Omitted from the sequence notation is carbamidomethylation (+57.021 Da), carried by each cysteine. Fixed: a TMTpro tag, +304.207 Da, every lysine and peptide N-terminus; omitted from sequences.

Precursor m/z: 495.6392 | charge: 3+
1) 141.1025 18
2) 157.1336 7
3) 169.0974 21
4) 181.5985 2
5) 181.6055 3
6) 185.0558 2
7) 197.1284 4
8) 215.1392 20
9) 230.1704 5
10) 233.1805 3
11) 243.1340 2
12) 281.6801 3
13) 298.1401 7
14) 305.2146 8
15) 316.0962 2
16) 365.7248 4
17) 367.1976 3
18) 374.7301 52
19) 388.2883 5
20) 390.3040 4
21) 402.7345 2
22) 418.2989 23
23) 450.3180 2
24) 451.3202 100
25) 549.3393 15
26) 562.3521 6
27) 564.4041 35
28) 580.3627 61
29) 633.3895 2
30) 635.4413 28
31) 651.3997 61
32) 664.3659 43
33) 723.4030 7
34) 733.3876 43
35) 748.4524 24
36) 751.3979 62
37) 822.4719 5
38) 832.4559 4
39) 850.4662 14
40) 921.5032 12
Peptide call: LMDSVALK (0.99)
Formula: C54[13C]14H119N11[15N]4O18S; Error: +1.9 ppm; Bonds covered: 7 of 7; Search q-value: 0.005; Protein's organism: Mus musculus; Residues the ladder does not order: none
Peaks accounted for:
1) 141.1025 18 none
2) 157.1336 7 none
3) 169.0974 21 none
4) 181.5985 2 none
5) 181.6055 3 none
6) 185.0558 2 none
7) 197.1284 4 none
8) 215.1392 20 none
9) 230.1704 5 none
10) 233.1805 3 none
11) 243.1340 2 none
12) 281.6801 3 none
13) 298.1401 7 none
14) 305.2146 8 intact tag
15) 316.0962 2 none
16) 365.7248 4 none
17) 367.1976 3 none
18) 374.7301 52 none
19) 388.2883 5 none
20) 390.3040 4 a1
21) 402.7345 2 none
22) 418.2989 23 b1
23) 450.3180 2 none
24) 451.3202 100 y1
25) 549.3393 15 b2
26) 562.3521 6 none
27) 564.4041 35 y2
28) 580.3627 61 none
29) 633.3895 2 none
30) 635.4413 28 y3
31) 651.3997 61 none
32) 664.3659 43 b3
33) 723.4030 7 a4
34) 733.3876 43 b4-H2O
35) 748.4524 24 none
36) 751.3979 62 b4
37) 822.4719 5 a5
38) 832.4559 4 b5-H2O
39) 850.4662 14 b5
40) 921.5032 12 b6

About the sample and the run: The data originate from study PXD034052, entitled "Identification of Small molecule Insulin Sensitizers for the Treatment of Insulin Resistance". The analysed material came from Mus musculus. Conditions of this sample: multiplex: pooled TMTpro-16plex channels of mixed experimental conditions. Peptides were produced with trypsin as the protease. Fragmentation was carried out by HCD, with Orbitrap Eclipse as the instrument.